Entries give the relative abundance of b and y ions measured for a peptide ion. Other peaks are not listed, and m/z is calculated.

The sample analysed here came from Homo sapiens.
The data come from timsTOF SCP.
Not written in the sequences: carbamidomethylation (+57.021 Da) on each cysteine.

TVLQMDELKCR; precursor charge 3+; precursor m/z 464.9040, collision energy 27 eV
335.15 ... 36 y(2)+
410.70 ... 54 y(6)++
463.24 ... 100 y(3)+
476.22 ... 47 y(7)++
540.25 ... 55 y(8)++
576.33 ... 64 y(4)+
596.79 ... 60 y(9)++
646.33 ... 64 y(10)++
688.33 ... 33 b(6)+
705.37 ... 50 y(5)+
820.40 ... 87 y(6)+
951.44 ... 57 y(7)+

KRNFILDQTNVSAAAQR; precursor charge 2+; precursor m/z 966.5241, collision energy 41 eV
285.20 ... 100 b(2)+
399.25 ... 67 b(3)+
816.43 ... 73 y(8)+
887.51 ... 27 b(7)+
1045.54 ... 46 y(10)+

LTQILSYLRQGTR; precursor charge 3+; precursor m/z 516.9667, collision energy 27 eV
333.19 ... 35 y(3)+
343.20 ... 58 b(3)+
447.25 ... 100 y(7)++
456.28 ... 36 b(4)+
461.25 ... 32 y(4)+
490.77 ... 83 y(8)++
547.31 ... 99 y(9)++
569.37 ... 44 b(5)+
603.85 ... 69 y(10)++
667.88 ... 71 y(11)++
718.40 ... 77 y(12)++
819.46 ... 9 b(7)+
1206.70 ... 27 y(10)+

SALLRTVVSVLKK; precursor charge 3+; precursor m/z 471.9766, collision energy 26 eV
275.21 ... 39 y(2)+
321.70 ... 8 b(6)++
388.29 ... 58 y(3)+
515.34 ... 47 y(9)++
541.35 ... 80 b(5)+
571.88 ... 100 y(10)++
574.39 ... 76 y(5)+
628.43 ... 60 y(11)++
642.39 ... 27 b(6)+
663.95 ... 55 y(12)++
673.46 ... 61 y(6)+
741.46 ... 9 b(7)+
873.58 ... 28 y(8)+

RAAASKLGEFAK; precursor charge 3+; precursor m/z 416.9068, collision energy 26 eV
370.22 ... 47 b(4)+
378.23 ... 65 b(8)++
396.73 ... 65 y(7)++
442.75 ... 75 b(9)++
457.25 ... 100 b(5)+
551.28 ... 96 y(5)+
585.35 ... 41 b(6)+
664.37 ... 12 y(6)+

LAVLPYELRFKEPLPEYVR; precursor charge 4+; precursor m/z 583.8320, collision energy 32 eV
274.19 ... 53 y(2)+
284.20 ... 45 b(3)+
332.18 ... 60 y(5)++
437.25 ... 9 y(7)++
437.25 ... 70 y(3)+
565.81 ... 86 y(9)++
566.29 ... 19 y(4)+
663.35 ... 21 y(5)+
730.42 ... 100 b(12)++
773.94 ... 51 y(12)++
776.43 ... 20 y(6)+
838.46 ... 33 y(13)++
873.48 ... 52 y(7)+
919.99 ... 73 y(14)++
968.52 ... 82 y(15)++

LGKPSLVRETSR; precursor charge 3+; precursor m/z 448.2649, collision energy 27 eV
242.15 ... 17 b(5)++
299.21 ... 12 b(3)+
363.20 ... 15 y(3)+
430.75 ... 18 y(7)++
474.27 ... 16 y(8)++
492.24 ... 15 y(4)+
522.79 ... 100 y(9)++
541.32 ... 5 b(10)++
584.84 ... 23 b(11)++
586.84 ... 35 y(10)++
596.38 ... 13 b(6)+
615.35 ... 32 y(11)++
648.34 ... 8 y(5)+
947.53 ... 6 y(8)+

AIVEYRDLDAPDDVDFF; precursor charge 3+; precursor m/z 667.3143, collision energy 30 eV
284.20 ... 100 b(3)+
313.15 ... 56 y(2)+
413.24 ... 10 b(4)+
428.18 ... 53 y(3)+
538.27 ... 90 b(9)++
576.30 ... 53 b(5)+
737.35 ... 56 b(13)++
844.39 ... 48 b(15)++
847.43 ... 43 b(7)+
854.36 ... 23 y(7)+
960.51 ... 11 b(8)+
1075.54 ... 11 b(9)+
1146.58 ... 25 b(10)+

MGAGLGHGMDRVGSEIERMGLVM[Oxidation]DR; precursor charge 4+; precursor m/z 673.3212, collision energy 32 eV
260.11 ... 77 b(3)+
430.21 ... 59 b(5)+
497.25 ... 61 y(8)++
536.25 ... 39 y(4)+
591.78 ... 29 b(12)++
624.29 ... 100 b(7)+
681.31 ... 89 b(8)+
728.33 ... 84 b(15)++
754.86 ... 59 y(13)++
804.40 ... 44 y(14)++
812.35 ... 27 b(9)+

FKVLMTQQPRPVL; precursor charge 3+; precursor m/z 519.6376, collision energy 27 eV
276.17 ... 54 b(2)+
375.24 ... 81 b(3)+
419.25 ... 63 y(7)++
488.32 ... 58 b(4)+
537.29 ... 49 b(9)++
581.38 ... 100 y(5)+
615.34 ... 74 b(10)++
619.36 ... 64 b(5)+
709.44 ... 46 y(6)+
713.41 ... 48 b(12)++
720.41 ... 54 b(6)+
976.53 ... 44 b(8)+